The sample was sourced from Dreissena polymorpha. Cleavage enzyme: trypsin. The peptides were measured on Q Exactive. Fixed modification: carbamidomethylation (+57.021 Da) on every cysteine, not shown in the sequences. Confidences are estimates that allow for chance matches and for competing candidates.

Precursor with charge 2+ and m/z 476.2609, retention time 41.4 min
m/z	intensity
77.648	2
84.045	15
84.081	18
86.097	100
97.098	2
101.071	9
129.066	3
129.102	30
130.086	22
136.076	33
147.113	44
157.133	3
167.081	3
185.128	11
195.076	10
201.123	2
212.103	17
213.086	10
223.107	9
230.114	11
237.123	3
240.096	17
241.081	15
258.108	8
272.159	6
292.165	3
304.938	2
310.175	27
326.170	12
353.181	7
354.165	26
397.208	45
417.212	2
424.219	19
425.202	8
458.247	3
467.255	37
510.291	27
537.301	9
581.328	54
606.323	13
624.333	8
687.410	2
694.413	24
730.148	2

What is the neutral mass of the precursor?
950.507 Da, the result of (m/z minus 1.00728) times 2.

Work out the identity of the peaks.
immonium E-H2O (84.045), immonium K-NH3 (84.081), immonium L/I (86.097), a(1)+ (101.071), y(1)-H2O+ (129.102), y(1)-NH3+ (130.086), immonium Y (136.076), y(1)+ (147.113), IA-CO internal (157.133), IA internal (185.128), LS internal (201.123), a(2)+ (230.114), b(2)-H2O+ (240.096), b(2)-NH3+ (241.081), b(2)+ (258.108), ALS internal (272.159), y(2)-H2O+ (292.165), y(2)+ (310.175), b(3)-H2O+ (353.181), b(3)-NH3+ (354.165), y(3)+ (397.208), b(4)-H2O+ (424.219), b(4)-NH3+ (425.202), precursor-H2O++ (467.255), y(4)+ (510.291), b(5)-H2O+ (537.301), y(5)+ (581.328), b(6)-H2O+ (624.333), y(6)+ (694.413)

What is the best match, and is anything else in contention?
QEIALSYK (confidence 99%)

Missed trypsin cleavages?
No missed cleavages.